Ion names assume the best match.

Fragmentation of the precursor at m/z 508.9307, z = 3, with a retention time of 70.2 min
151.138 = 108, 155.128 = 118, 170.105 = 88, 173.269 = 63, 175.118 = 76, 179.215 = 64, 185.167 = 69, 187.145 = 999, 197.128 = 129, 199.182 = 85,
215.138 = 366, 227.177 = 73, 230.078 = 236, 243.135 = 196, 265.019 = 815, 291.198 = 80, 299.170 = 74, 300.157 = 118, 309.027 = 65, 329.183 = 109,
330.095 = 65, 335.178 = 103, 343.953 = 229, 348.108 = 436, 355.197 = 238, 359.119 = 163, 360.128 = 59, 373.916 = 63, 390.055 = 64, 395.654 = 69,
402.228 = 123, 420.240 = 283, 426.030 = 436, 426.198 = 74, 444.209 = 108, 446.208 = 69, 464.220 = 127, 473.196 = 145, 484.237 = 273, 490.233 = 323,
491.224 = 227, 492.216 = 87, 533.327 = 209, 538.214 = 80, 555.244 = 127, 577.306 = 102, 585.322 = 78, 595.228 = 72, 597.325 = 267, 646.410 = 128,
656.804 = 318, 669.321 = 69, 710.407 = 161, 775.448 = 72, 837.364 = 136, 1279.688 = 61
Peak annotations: 151.138 y(1) +K[Label:2H(4)] | 355.197 y(3) +GM[Oxidation] | 484.237 y(4) +E | 597.325 y(5) +I | 299.170 y(5) 2+ | 710.407 y(6) +I | 215.138 b(2) +TL | 329.183 b(3) +N | 444.209 b(4) +D | 291.198 y(3)-CH4SO | 420.240 y(4)-CH4SO | 533.327 y(5)-CH4SO | 646.410 y(6)-CH4SO | 775.448 y(7)-CH4SO | 197.128 b(2)-H2O | 426.198 b(4)-H2O | 555.244 b(5)-H2O | 669.321 b(6)-NH3 | 187.145 a(2) | 300.157 internal-IEG | 359.119 internal-NDE
Potential peptides:
1) TLNDELEIIEGM[Oxidation]K[Label:2H(4)] [very high]
PTMs: oxidation on M12 and a SILAC label on K13
Elemental formula: C64H105[2H]4N15O25S
Theoretical neutral mass: 1523.7691 Da
Mass error: +0.8 ppm
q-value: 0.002
Protein: 60 kDa heat shock protein, mitochondrial (HSPD1, P10809)
Location: 206-218
Observed mass: 1523.770 Da
Stretches of unproven order: T1-L2, E5-E7, G11-M12

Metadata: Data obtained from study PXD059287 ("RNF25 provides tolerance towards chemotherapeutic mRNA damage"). Organism: Homo sapiens. The study asks how cells tolerate RNA damage caused by the chemotherapeutic nucleoside analogue azacytidine, and identifies RNF25 as a resistance factor and GCN1/GCN2 as mediators of the integrated stress response. Triple-SILAC-labelled HAP1 cells of different genotypes (control AAVS, RNF25, GCN1 or GCN2 knockout) were treated with cytidine or azacytidine for 4 hours. Labels were pooled, and ubiquitylome (diGly) and phosphoproteome enrichments were analysed. SILAC HAP1 lysates (RIPA, 500 mM NaCl, sonication) pooled 1:1:1, acetone precipitated, trypsin digested; diGly antibody or TiO2 enrichment, SCX fractionation, StageTips; nanoLC C18 55 cm, DDA top15 HCD on Orbitrap. The protein sample was treated with trypsin for digestion. Acquisition: HCD on Q Exactive Plus.